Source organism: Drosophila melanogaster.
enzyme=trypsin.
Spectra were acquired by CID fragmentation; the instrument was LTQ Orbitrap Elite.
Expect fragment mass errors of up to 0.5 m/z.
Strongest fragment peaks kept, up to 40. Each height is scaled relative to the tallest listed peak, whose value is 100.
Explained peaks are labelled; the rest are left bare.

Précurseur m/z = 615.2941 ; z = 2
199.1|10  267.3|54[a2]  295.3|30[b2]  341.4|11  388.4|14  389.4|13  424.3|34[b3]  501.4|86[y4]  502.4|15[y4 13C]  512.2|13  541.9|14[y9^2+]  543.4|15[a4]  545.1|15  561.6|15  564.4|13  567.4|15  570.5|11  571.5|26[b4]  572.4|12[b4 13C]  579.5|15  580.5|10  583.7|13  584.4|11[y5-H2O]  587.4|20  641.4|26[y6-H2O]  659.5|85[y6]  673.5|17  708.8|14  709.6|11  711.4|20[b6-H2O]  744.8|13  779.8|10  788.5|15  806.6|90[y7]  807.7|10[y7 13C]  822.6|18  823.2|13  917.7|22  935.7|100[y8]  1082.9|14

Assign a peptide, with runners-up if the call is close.
FFEFGTPEQK
Probability: 0.99

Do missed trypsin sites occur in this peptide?
None present.

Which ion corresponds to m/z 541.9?
That's y9^2+ at m/z 541.9, in other words the last 9 residues (FEFGTPEQK), charge 2+.

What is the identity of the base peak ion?
mz=935.7; ion=y8; description=the last 8 residues (EFGTPEQK), charge 1+

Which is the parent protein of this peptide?
Maternal protein pumilio (pum, P25822), residues 1168 to 1177.